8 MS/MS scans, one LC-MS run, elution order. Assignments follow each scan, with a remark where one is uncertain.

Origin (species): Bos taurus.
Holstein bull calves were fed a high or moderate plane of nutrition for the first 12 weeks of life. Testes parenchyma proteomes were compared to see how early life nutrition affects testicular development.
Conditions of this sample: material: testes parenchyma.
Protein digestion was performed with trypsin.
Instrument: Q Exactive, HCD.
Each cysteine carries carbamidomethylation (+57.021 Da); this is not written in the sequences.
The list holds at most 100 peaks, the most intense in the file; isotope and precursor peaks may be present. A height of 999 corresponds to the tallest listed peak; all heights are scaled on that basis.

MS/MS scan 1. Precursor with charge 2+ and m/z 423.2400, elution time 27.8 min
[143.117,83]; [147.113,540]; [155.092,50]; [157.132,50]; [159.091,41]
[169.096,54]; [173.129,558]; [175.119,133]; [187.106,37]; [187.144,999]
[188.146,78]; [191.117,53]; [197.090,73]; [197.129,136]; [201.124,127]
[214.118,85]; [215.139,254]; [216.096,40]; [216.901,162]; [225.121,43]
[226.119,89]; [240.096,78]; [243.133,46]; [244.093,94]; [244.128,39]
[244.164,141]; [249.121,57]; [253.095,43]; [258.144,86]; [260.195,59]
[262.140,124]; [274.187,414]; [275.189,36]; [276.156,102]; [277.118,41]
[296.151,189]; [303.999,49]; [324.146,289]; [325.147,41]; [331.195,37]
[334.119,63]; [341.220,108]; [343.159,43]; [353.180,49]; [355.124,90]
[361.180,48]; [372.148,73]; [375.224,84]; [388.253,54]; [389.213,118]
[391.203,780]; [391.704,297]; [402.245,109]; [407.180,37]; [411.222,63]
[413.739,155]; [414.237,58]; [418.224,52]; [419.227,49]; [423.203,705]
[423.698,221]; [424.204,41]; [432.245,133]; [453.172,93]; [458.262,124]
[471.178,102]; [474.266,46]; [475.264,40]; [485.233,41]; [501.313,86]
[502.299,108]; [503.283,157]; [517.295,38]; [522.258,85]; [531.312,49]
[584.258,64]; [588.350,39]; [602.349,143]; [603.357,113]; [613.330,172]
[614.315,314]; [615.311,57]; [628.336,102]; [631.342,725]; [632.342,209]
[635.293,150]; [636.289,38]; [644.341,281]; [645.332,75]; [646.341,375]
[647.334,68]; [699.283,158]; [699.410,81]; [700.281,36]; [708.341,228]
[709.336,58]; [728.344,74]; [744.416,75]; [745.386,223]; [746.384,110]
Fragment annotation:
mz,ion
147.113,y1
187.144,a2
188.146,a2 iso1
197.129,b2-H2O
215.139,b2
260.195,y2
372.148,QDQ internal
388.253,y3
485.233,LQDQ internal
503.283,y4
613.330,y5-H2O
614.315,y5-NH3
631.342,y5
632.342,y5 iso1
744.416,y6
Peptide: TLQDQLK, probability 85%; or TLQDQIK, probability 10%
Mods: none
Precursor error: +0.0 ppm
Observed mass: 844.465 Da

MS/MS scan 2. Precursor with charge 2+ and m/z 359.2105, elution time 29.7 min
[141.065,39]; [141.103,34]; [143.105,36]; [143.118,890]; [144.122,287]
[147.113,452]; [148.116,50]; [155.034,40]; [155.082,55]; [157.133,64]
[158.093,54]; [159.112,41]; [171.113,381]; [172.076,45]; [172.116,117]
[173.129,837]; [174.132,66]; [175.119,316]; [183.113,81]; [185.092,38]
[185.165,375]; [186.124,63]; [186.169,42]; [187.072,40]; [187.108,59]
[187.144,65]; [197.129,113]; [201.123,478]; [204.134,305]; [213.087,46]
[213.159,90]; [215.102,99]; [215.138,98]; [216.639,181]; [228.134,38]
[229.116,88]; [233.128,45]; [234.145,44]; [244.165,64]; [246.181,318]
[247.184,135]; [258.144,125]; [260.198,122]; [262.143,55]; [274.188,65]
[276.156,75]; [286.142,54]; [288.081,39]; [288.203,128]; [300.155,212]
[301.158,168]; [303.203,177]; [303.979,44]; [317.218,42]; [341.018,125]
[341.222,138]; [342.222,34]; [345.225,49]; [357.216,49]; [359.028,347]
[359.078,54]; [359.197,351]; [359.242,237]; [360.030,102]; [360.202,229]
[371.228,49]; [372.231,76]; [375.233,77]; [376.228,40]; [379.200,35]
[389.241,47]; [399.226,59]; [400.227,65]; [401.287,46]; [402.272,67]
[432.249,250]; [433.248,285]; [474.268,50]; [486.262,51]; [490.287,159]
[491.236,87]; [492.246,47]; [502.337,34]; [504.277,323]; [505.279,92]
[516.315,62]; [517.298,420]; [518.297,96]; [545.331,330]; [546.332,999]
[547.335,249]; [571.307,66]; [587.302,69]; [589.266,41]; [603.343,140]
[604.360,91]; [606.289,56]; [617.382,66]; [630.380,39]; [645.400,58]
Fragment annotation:
mz,ion
147.113,y1
148.116,y1 iso1
173.129,a2
174.132,a2 iso1
183.113,b2-H2O
186.124,y2-H2O
187.108,y2-NH3
201.123,b2
204.134,y2
303.203,y3
402.272,y4
517.298,y5
518.297,y5 iso1
571.307,b6
630.380,y6
Peptide: SLDVVGK, probability 80%
Observed mass: 716.406 Da

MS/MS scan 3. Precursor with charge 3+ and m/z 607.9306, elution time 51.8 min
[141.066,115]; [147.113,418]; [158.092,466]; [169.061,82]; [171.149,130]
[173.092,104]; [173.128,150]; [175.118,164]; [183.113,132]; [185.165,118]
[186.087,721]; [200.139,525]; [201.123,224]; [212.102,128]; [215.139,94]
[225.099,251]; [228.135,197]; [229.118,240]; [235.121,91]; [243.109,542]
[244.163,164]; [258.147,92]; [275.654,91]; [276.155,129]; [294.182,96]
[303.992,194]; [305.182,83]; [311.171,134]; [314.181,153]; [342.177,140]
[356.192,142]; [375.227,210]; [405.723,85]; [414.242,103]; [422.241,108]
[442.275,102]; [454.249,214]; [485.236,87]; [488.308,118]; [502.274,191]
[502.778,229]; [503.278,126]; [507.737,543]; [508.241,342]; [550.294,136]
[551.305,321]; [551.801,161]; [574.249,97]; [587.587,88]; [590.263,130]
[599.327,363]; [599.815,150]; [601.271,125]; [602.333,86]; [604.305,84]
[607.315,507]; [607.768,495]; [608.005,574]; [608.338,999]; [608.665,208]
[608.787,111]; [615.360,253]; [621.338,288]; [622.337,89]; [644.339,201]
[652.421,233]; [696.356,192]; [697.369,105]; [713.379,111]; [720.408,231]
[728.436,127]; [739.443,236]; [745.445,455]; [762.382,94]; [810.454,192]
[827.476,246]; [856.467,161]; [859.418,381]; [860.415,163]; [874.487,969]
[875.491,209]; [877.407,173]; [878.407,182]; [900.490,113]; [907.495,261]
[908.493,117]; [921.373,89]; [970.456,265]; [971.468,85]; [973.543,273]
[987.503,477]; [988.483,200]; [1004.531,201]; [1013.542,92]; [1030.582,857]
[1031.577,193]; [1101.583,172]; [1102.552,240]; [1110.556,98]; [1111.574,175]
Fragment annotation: -
Peptide: no confident match
Observed mass: 1820.770 Da
Some peaks fit a peptide that may have been co-isolated: NAGVEGSLIVEK/2 at m/z 608.33, with y1 147.113, b2 186.087, b3 243.109, y2 276.155, b4 342.177, y3 375.227, y4 488.308, y7 745.445, y8 874.487, y10 1030.582

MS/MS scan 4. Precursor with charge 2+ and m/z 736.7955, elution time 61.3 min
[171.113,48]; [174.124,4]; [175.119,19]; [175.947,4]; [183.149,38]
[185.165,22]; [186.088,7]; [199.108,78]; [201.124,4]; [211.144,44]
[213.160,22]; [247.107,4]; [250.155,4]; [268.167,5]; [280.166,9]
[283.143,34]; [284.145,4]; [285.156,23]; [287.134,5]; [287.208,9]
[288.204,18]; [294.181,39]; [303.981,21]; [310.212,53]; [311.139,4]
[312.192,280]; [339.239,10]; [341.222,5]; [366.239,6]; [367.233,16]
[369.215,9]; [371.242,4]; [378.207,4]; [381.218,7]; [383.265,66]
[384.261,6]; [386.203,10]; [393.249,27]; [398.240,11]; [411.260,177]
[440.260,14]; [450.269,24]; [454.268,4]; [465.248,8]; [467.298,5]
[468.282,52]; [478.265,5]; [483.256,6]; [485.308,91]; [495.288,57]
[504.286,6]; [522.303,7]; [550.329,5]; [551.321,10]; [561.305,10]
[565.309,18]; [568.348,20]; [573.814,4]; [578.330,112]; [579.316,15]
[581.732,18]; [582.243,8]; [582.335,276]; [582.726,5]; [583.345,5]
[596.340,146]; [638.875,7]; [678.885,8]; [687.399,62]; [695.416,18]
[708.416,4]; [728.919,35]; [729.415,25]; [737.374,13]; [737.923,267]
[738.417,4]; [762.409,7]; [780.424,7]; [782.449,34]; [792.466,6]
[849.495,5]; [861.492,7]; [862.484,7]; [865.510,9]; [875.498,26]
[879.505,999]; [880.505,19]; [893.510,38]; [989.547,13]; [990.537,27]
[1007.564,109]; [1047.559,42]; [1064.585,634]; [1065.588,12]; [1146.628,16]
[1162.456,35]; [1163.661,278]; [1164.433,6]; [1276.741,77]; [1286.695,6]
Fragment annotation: -
Peptide: no reliable match
Observed mass: 1471.576 Da

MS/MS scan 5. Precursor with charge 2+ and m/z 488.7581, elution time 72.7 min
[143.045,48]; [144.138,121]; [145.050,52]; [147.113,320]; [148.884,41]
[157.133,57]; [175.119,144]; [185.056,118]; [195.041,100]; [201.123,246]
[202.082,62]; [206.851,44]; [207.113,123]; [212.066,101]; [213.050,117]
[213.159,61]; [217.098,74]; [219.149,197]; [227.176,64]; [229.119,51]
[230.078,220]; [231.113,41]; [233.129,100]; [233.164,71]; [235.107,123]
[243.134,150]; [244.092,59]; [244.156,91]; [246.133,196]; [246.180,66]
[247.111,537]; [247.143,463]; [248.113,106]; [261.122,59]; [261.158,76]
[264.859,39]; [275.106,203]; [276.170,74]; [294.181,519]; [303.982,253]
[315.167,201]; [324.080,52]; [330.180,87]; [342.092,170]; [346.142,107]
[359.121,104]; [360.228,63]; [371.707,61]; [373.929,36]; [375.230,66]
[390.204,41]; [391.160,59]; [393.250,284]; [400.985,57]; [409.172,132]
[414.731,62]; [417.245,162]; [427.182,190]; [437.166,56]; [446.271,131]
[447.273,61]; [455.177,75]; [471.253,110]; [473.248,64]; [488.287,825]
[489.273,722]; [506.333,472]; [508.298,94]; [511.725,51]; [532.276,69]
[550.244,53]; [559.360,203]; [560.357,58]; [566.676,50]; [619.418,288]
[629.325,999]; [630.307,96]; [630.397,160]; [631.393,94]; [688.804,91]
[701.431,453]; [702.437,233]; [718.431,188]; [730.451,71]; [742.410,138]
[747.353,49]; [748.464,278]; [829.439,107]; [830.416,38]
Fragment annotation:
mz,ion
175.119,y1
207.113,a2
217.098,b2-H2O
235.107,b2
315.167,y5²⁺
330.180,b3-H2O
371.707,y6²⁺
417.245,y3
532.276,y4
629.325,y5
742.410,y6
829.439,y7
Peptide: FSIPDLER, probability 95%
Mods: none
Precursor error: -0.9 ppm
Protein match: Protein DPCD (DPCD, Q24K21)
Protein positions: 140-147
Observed mass: 975.502 Da

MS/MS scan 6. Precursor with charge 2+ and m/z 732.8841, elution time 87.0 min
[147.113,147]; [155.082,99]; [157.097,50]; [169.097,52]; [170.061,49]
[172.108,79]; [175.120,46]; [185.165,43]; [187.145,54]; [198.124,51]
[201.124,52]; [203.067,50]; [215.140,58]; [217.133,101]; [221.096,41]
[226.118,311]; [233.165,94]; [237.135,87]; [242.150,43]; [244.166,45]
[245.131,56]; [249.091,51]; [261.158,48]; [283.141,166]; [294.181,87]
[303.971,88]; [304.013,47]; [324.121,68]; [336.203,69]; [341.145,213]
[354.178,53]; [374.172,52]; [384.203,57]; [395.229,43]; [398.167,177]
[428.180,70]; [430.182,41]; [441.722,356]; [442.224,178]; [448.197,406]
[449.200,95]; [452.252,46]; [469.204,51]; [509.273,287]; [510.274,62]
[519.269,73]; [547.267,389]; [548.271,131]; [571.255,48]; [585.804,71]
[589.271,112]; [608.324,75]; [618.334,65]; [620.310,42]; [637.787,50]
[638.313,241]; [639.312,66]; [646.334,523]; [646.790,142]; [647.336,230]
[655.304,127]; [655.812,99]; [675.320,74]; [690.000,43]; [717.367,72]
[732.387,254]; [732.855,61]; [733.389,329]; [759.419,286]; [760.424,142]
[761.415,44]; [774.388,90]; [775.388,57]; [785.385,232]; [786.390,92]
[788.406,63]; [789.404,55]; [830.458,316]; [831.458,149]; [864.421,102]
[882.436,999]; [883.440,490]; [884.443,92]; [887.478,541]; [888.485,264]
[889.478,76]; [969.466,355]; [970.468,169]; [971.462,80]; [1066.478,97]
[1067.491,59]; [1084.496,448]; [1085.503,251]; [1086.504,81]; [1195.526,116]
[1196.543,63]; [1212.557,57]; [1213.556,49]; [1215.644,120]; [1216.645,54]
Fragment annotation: -
Peptide: unidentified
Observed mass: 1463.754 Da
Some peaks fit a peptide that may have been co-isolated: YFHVVIAGPQDSPFEGGTFK/3 at m/z 732.70, with y1 147.113, y2 294.181, y3 395.229, b3 448.197, y4 452.252, y5 509.273, b4 547.267, y6 638.313, b5 646.334, b6 759.419, y7 785.385, b7 830.458, y8 882.436, b8 887.478, y9 969.466, y10 1084.496, y11 1212.557

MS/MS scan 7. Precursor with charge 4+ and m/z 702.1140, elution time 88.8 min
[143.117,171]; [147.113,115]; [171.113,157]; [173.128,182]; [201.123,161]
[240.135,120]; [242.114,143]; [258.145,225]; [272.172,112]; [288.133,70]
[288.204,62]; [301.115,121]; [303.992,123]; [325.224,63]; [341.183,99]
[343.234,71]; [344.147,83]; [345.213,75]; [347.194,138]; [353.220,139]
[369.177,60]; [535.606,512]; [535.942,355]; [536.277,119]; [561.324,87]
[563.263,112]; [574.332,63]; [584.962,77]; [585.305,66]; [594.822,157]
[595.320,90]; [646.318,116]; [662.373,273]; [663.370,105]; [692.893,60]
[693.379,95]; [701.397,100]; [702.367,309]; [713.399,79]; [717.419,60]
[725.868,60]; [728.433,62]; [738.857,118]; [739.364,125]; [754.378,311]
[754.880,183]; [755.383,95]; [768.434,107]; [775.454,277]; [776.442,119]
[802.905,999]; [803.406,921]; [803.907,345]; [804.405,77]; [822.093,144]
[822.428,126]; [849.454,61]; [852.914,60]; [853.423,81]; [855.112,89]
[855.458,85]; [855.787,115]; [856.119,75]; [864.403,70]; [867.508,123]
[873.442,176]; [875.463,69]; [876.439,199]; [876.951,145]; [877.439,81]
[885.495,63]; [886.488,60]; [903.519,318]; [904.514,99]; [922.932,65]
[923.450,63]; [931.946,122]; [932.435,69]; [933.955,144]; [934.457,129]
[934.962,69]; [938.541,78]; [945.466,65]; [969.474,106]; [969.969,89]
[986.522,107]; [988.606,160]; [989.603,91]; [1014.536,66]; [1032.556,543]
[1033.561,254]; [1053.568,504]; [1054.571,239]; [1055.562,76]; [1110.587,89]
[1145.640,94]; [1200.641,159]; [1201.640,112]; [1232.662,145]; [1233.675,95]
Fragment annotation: -
Peptide: unassigned
Observed mass: 2804.427 Da

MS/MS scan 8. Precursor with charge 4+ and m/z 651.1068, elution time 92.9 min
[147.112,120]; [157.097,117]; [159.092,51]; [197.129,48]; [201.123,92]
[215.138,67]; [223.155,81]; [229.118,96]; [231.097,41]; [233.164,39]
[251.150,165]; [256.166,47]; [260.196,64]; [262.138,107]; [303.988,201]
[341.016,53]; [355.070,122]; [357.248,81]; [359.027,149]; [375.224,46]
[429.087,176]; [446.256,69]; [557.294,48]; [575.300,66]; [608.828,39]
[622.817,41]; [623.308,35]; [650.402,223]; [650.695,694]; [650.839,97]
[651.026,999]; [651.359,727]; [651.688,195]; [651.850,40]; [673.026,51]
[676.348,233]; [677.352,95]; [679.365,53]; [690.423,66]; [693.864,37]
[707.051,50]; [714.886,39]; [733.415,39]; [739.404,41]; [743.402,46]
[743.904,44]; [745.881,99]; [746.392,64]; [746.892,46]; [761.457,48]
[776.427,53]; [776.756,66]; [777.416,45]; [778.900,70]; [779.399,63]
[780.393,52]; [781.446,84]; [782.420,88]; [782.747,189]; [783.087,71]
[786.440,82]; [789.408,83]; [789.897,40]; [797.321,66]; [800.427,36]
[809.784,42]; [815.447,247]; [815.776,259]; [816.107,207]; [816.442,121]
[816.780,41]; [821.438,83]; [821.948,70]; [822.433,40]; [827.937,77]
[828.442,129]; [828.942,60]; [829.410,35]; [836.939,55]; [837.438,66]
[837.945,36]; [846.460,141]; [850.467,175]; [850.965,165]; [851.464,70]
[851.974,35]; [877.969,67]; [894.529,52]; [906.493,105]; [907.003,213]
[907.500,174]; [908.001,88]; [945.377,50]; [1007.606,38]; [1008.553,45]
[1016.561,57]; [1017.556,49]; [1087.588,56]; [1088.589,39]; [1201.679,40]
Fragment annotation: -
Peptide: no peptide assigned
Observed mass: 2600.398 Da